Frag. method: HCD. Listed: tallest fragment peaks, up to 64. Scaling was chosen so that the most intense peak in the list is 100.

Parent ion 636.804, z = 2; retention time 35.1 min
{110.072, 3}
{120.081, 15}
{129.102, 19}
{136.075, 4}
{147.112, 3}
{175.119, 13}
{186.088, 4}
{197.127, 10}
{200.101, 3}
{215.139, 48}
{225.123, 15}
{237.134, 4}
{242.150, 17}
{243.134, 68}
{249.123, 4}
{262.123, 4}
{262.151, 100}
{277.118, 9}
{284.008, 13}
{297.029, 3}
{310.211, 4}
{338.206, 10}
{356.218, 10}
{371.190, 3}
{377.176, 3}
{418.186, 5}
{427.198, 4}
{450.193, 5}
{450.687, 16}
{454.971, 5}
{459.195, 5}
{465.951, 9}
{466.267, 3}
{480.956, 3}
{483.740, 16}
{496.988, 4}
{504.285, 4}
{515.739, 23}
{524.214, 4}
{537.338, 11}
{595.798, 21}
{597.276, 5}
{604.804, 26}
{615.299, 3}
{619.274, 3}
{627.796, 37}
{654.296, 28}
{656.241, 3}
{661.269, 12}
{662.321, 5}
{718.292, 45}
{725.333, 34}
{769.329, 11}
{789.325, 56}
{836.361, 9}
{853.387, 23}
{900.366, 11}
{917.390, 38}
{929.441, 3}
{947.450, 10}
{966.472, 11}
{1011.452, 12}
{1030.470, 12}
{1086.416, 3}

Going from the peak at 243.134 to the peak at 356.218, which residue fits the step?
The residue matching the gap of 113.084 is leucine or isoleucine (L/I), residue mass 113.084.

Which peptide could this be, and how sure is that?
ELIQAGHM(ox)DSR [0.99]

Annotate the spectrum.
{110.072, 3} immonium H
{120.081, 15} unknown
{129.102, 19} unknown
{136.075, 4} unknown
{147.112, 3} unknown
{175.119, 13} y(1)
{186.088, 4} unknown
{197.127, 10} unknown
{200.101, 3} internal QA
{215.139, 48} a(2)
{225.123, 15} b(2)-H2O
{237.134, 4} unknown
{242.150, 17} internal IQ
{243.134, 68} b(2)
{249.123, 4} unknown
{262.123, 4} unknown
{262.151, 100} y(2)
{277.118, 9} unknown
{284.008, 13} unknown
{297.029, 3} unknown
{310.211, 4} unknown
{338.206, 10} b(3)-H2O
{356.218, 10} b(3)
{371.190, 3} unknown
{377.176, 3} y(3)
{418.186, 5} unknown
{427.198, 4} y(8)-CH4SO^2
{450.193, 5} y(8)-H2O^2
{450.687, 16} y(8)-NH3^2
{454.971, 5} unknown
{459.195, 5} y(8)^2
{465.951, 9} unknown
{466.267, 3} b(4)-H2O
{480.956, 3} unknown
{483.740, 16} y(9)-CH4SO^2
{496.988, 4} unknown
{504.285, 4} unknown
{515.739, 23} y(9)^2
{524.214, 4} y(4)
{537.338, 11} unknown
{595.798, 21} unknown
{597.276, 5} y(5)-CH4SO
{604.804, 26} p-CH4SO^2
{615.299, 3} unknown
{619.274, 3} unknown
{627.796, 37} p-H2O^2
{654.296, 28} y(6)-CH4SO
{656.241, 3} unknown
{661.269, 12} y(5)
{662.321, 5} unknown
{718.292, 45} y(6)
{725.333, 34} y(7)-CH4SO
{769.329, 11} unknown
{789.325, 56} y(7)
{836.361, 9} unknown
{853.387, 23} y(8)-CH4SO
{900.366, 11} y(8)-NH3
{917.390, 38} y(8)
{929.441, 3} unknown
{947.450, 10} b(9)-CH4SO
{966.472, 11} y(9)-CH4SO
{1011.452, 12} b(9)
{1030.470, 12} y(9)
{1086.416, 3} unknown

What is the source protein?
Bromodomain-containing protein 8 (BRD8, Q9H0E9), residues 127 to 137.

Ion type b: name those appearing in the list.
b2, b3 and b9.

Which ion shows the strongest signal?
The signal at m/z 262.151 corresponds to y(2), namely the last 2 residues (SR), charge 1+.